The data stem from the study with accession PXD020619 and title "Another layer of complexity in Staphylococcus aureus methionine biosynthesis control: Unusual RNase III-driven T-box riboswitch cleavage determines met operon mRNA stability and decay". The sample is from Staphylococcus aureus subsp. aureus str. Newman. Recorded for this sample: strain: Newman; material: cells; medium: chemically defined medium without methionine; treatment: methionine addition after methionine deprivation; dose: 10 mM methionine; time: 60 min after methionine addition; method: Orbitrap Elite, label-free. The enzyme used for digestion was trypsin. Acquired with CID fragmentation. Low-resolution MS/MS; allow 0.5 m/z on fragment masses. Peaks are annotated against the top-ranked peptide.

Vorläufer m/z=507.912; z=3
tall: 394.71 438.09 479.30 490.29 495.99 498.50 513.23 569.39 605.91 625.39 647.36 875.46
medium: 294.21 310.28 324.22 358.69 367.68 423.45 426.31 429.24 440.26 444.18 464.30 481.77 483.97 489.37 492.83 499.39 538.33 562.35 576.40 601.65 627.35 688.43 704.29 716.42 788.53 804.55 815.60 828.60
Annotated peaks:
294.21  y2
423.45  y3
538.33  y4
625.39  y5
788.53  y6
394.71  y6²⁺
875.46  y7
438.09  y7²⁺
479.30  b4
576.40  b5
647.36  b6
324.22  b6²⁺
367.68  b7²⁺
492.83  b9²⁺
688.43  b12²⁺
627.35  y11-H2O²⁺
358.69  b7-H2O²⁺
440.26  b8-H2O²⁺
483.97  b9-H2O²⁺
Call: LHLDPASYSDEFK - 99%
Modified residues: none
Theoretical neutral mass: 1520.7147 Da
Backbone bonds with an ion: 9 of 12
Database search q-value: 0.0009
Protein's organism: Staphylococcus aureus
Observed mass: 1520.714 Da
Order not fixed by the main ion series: L1-D4